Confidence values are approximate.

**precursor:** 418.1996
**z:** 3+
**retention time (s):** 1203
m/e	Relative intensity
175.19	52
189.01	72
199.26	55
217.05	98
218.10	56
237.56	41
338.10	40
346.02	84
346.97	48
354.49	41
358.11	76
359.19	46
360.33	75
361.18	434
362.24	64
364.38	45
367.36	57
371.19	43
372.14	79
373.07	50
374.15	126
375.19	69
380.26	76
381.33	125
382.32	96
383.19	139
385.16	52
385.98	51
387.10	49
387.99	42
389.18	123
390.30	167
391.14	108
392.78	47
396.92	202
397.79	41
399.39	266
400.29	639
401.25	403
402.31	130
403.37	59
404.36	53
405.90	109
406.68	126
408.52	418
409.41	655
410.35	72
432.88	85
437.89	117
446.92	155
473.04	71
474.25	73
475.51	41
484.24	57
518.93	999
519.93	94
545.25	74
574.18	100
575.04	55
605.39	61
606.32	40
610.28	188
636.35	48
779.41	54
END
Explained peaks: 175.19 is y1, 217.05 is b2, 361.18 is y3, 362.24 is y3 isotope, 381.33 is b7-H2O++, 390.30 is b7++, 437.89 is b8-H2O++, 446.92 is b8++, 474.25 is y4, 518.93 is y9++, 545.25 is y5, 779.41 is b7
Candidates:
1. DTDKTM(+15.99)ALGER 0.99
Molecular formula: C49H85N15O21S
Mass error: +0.4 ppm
Cleavages seen: 5 of 10
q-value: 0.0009
Observed mass: 1251.577 Da

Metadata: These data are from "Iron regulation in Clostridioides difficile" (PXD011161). The biological source of the sample is Clostridioides difficile 050-P50-2011. The sample: material: cells (cytoplasmic proteome); genotype: wild type; treatment: low iron; dose: 0.2 µM iron; time: exponential growth phase; medium: Clostridium difficile minimal medium (CDMM). Protease: trypsin. Recorded with CID fragmentation (instrument: LTQ Orbitrap Elite). Fragments were measured at unit resolution, so match them within 0.5 m/z.